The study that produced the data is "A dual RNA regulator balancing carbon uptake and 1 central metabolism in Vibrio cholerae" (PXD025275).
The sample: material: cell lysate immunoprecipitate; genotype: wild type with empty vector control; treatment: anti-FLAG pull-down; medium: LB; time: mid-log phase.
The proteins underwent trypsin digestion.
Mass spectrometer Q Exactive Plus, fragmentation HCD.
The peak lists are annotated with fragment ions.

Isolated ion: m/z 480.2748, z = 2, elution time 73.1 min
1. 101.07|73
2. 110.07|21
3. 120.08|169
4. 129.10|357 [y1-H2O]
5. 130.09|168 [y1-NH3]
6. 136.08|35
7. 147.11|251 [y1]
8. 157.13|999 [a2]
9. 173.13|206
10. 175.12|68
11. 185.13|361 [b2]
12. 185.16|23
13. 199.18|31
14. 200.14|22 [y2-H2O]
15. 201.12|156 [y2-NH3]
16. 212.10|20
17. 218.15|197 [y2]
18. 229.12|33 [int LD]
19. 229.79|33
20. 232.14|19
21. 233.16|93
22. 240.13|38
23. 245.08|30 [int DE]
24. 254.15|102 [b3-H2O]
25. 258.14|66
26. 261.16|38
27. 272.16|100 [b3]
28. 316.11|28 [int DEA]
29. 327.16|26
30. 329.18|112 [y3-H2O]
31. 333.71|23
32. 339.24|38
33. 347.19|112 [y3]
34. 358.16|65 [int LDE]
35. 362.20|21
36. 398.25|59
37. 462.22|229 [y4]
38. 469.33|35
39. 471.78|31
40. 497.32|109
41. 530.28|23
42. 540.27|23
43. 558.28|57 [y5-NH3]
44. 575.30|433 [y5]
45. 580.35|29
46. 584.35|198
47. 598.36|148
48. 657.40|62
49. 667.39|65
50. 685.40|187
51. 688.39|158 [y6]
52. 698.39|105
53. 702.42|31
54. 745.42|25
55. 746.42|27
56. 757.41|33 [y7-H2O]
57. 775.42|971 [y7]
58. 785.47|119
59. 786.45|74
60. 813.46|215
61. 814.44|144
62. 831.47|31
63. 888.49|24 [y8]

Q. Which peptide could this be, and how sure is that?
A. ALSLLDEAK (near certain)

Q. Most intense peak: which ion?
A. The peak at m/z 157.13 is the ion a2, which here means the first 2 residues (AL), charge 1+, minus CO.

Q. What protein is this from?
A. Maltose operon periplasmic protein, putative (VC_A1027, Q9KKS3), residues 251 to 259.